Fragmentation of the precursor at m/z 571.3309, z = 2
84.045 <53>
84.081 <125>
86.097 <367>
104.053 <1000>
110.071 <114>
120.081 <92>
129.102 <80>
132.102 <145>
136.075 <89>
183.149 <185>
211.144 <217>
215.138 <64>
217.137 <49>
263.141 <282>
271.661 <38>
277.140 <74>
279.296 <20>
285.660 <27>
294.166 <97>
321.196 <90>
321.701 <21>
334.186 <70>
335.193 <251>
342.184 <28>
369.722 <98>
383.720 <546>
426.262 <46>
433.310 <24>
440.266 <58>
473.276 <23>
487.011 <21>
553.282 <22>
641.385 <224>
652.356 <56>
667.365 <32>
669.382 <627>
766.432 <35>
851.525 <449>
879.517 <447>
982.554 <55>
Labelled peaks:
imm. L/I 86.097
imm. M 104.053
imm. H 110.071
y1+ 132.102
imm. Y 136.075
int PL-CO 183.149
int PL 211.144
y2+ 263.141
b2-NH3+ 277.140
b4++ 285.660
b2+ 294.166
b5++ 335.193
int PLM 342.184
b6++ 383.720
b7++ 440.266
y4+ 473.276
b4-NH3+ 553.282
a5+ 641.385
b5-NH3+ 652.356
b5+ 669.382
b6+ 766.432
a7+ 851.525
b7+ 879.517
Top candidate: HRIYVPLML (0.99)
PTMs: none
Elemental formula: C54H88N14O11S
Intensity explained: 85%
Backbone bonds with an ion: 6 of 8
Source protein: Monoacylglycerol lipase ABHD2 (ABHD2, P08910)
Measured neutral mass: 1140.647 Da
Residues whose order the peaks leave open: H1-R2, I3-Y4

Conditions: Sample: Homo sapiens. Recorded for this sample: material: kidney tumour tissue; clinical group: renal cell carcinoma; extract: HLA class I immunopeptides (W6/32 immunoprecipitation); fraction: 8. The peptides were measured without protease digestion. Spectra from Q Exactive HF.